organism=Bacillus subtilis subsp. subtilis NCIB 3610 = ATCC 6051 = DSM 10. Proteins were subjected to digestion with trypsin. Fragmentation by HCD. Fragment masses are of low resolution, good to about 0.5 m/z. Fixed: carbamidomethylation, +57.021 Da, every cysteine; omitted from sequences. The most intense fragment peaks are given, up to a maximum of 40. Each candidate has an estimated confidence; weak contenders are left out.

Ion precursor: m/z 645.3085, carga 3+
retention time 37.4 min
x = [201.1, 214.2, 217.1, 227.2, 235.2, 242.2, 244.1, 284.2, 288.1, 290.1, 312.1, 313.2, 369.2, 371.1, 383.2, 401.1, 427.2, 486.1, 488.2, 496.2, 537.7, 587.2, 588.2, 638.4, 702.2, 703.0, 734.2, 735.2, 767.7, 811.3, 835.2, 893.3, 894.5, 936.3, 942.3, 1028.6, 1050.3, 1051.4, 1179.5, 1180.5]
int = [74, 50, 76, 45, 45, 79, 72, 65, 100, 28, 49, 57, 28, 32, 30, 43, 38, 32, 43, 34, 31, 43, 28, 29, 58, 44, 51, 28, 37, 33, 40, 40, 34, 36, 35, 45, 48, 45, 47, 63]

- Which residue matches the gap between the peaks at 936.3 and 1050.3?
  A difference of 114.0 is observed; it matches asparagine (N), residue mass 114.0.

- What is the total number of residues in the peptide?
  Peptide length = 16 residues.

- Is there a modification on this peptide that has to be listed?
  No.

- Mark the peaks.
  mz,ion
290.1,y2
427.2,y3
214.2,y3++
587.2,y4
734.2,y5
835.2,y6
936.3,y7
1050.3,y8
1179.5,y9
767.7,y12++
201.1,b2
401.1,b4
312.1,b3-H2O
383.2,b4-H2O
496.2,b5-H2O
369.2,b7-H2O++
735.2,y5 isotope

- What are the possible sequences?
  LSEALQLENTTFCHDR (prob. 99%)